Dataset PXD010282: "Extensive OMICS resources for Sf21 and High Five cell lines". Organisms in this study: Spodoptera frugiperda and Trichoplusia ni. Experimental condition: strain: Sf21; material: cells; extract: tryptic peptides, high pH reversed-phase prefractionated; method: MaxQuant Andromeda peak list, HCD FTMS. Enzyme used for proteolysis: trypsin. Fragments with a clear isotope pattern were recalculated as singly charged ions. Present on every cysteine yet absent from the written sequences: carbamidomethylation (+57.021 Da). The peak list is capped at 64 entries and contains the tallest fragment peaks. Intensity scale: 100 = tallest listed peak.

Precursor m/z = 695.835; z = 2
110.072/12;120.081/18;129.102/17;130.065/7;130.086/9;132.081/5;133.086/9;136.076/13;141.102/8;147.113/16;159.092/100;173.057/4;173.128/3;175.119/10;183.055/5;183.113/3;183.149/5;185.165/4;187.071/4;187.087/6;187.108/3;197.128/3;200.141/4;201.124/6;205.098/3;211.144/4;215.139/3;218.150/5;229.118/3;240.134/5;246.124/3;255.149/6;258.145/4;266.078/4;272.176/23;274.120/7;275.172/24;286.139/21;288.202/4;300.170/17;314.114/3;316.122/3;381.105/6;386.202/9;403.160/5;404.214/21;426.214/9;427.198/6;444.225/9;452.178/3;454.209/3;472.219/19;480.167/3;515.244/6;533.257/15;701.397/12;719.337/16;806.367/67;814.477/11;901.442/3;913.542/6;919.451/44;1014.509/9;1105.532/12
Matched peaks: y1 +K (147.113); y2 +A (218.150); y3 +G (275.172); y4 +E (404.214); y5 +E (533.257); y6 +W (719.337); y7 +S (806.367); y8 +I (919.451); y9 +W (1105.532); b2 +GD (173.057); b3 +L (286.139); b4 +W (472.219); y1-H2O (129.102); y1-NH3 (130.086); y2-H2O (200.141); y2-NH3 (201.124); y4-H2O (386.202); y5-H2O (515.244); y8-H2O (901.442); b4-H2O (454.209); a3 (258.145); a4 (444.225); internal EG (187.071); internal DL (229.118); internal SW-CO (246.124); internal LW-CO (272.176); internal SW (274.120); internal LW (300.170); internal SWE (403.160); immonium W (159.092)
Interpretation: GDLWISWEEGAK
Match confidence: 99%
Also possible: none
PTMs: none; Chemical formula: C64H91N15O20; Intensity explained: 70%; Observed mass: 1389.655 Da; Order not shown by the fragments: G1-D2